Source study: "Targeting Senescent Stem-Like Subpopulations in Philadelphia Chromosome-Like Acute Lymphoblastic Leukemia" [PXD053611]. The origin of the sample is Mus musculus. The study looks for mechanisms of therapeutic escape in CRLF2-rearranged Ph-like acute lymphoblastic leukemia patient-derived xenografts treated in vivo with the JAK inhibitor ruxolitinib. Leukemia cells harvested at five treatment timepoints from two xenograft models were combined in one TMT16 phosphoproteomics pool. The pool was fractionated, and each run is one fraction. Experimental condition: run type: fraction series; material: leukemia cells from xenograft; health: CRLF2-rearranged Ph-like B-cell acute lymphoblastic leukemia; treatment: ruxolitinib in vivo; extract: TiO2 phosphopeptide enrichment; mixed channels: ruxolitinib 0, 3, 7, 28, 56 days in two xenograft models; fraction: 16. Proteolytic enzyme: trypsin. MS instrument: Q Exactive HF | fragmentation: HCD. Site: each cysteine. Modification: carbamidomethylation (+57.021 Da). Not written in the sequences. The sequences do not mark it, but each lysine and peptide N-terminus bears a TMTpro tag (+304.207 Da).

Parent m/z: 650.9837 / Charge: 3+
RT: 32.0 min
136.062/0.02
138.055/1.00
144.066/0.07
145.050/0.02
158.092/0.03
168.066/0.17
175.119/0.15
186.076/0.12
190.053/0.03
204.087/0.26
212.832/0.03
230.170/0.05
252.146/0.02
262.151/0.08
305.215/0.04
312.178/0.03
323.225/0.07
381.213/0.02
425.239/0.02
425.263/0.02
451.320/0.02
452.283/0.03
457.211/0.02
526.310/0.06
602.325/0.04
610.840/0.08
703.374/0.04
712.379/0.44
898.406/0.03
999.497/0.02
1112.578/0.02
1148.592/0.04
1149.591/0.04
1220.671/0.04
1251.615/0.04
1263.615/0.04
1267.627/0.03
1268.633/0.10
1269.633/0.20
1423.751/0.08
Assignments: 138.055: HexNAc fragment | 144.066: HexNAc fragment | 158.092: y1-NH3 | 168.066: HexNAc-2H2O | 175.119: y1 | 186.076: HexNAc-H2O | 204.087: HexNAc | 305.215: tag ion | 312.178: y2 | 425.263: y3 | 452.283: b1 | 526.310: y4 | 610.840: Y0++ | 712.379: Y1++ | 1220.671: Y0 | 1423.751: Y1
Peptide: FN(HexNAc2Hex2)ETLHR, good
Mods: an N-glycan of composition HexNAc2Hex2 on N2; Chemical formula: C76[13C]7H132N16[15N]2O35; Share of listed intensity explained: 72%; Backbone bonds with an ion: 5 of 6; Measured neutral mass: 1949.929 Da